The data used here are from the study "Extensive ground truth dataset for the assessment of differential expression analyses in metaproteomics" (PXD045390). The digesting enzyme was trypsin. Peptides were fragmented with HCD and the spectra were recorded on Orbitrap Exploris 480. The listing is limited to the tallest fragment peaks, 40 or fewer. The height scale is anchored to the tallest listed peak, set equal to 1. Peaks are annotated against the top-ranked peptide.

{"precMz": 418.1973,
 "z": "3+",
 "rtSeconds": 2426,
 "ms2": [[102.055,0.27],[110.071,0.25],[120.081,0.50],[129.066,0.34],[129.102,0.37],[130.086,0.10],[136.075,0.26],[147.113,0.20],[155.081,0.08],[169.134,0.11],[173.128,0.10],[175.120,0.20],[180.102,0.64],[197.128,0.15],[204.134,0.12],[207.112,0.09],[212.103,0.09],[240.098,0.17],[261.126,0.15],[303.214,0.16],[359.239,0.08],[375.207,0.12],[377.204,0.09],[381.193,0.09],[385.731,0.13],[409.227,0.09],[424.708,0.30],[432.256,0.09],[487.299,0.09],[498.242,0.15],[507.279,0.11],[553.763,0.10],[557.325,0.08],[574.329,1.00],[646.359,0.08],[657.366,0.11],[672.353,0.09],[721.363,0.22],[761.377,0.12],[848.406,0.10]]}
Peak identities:
  175.120 y(1)
  303.214 y(2)
  432.256 y(3)
  761.377 y(6)
  381.193 y(6)^2+
  848.406 y(7)
  424.708 y(7)^2+
  498.242 y(8)^2+
  553.763 y(9)-NH3^2+
  240.098 b(2)-H2O
  102.055 a(1)
  120.081 imm(F)
Assignment: EQFSDDVEKR (very strong, 99%)
Molecular formula: C52H81N15O21
Theoretical neutral mass: 1251.5731 Da
Intensity explained: 30%
Precursor neutral mass: 1251.570 Da
Probable co-eluting peptide: LM(+15.99)SQALR, charge 2, m/z 417.73; its peaks: b(2) 261.126, y(3) 359.239, y(4) 487.299, y(5) 574.329, y(6) 721.363